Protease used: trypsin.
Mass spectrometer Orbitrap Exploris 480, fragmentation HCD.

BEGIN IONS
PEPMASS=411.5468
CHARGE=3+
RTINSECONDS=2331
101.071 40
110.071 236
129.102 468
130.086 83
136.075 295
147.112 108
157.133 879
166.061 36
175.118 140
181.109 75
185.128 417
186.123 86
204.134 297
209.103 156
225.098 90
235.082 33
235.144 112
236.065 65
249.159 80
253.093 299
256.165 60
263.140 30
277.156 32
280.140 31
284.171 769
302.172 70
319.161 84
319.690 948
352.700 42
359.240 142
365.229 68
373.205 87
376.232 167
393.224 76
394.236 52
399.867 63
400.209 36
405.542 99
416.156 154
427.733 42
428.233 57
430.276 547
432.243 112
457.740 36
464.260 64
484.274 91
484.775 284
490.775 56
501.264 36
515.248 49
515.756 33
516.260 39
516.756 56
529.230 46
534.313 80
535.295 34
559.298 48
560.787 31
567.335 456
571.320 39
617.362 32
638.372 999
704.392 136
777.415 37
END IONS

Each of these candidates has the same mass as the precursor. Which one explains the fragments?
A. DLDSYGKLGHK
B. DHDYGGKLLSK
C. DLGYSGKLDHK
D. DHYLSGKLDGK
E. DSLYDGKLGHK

D, that is, DHYLSGKLDGK.

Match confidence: near certain, 99%
Interpreted peaks: 110.071 imm. H | 129.102 y1-H2O | 130.086 y1-NH3 | 136.075 imm. Y | 147.112 y1 | 186.123 y2-H2O | 204.134 y2 | 225.098 a2 | 235.082 b2-H2O | 253.093 b2 | 319.161 y3 | 352.700 y7 2+ | 373.205 y10 3+ | 405.542 prec-H2O 3+ | 416.156 b3 | 432.243 y4 | 457.740 b8 2+ | 490.775 y9 2+ | 515.248 b9 2+ | 559.298 y10 2+ | 617.362 y6 | 704.392 y7